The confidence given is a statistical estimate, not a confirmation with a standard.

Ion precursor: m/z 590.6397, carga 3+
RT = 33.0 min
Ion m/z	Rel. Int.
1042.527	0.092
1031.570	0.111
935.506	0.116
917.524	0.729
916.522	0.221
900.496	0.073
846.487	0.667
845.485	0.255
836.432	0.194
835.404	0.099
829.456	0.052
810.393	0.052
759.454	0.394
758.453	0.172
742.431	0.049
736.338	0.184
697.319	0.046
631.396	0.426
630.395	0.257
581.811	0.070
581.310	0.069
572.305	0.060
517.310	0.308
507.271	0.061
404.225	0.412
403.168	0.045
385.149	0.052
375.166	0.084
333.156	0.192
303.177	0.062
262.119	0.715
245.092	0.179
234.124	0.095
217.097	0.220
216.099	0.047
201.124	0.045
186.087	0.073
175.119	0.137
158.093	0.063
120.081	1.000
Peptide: HQAAVDNVVSDLTTTAK (confidence 90%)
Intensity explained: 9%; Backbone bonds with an ion: 4 of 16
Fragment matches: [(836.432, "y8"), (736.338, "b7"), (935.506, "y9"), (835.404, "b8"), (507.271, "b5"), (201.124, "y2-NH3")]
Likely co-fragmented peptide: FNASQLITQR/2 at m/z 589.32, with y1 175.119, b2 262.119, y2 303.177, b3 333.156, y3 404.225, y4 517.310, y5 630.395, y6 758.453, y7 845.485, y8 916.522

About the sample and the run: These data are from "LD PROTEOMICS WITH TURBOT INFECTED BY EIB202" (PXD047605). Sampled organism(s): Scophthalmus maximus. Experimental condition: material: liver lipid droplets; time: 48 hours post-injection; treatment: PBS injection (control). Protein cleavage by trypsin. The mass spectrometer used was Q Exactive HF, with HCD as the fragmentation method.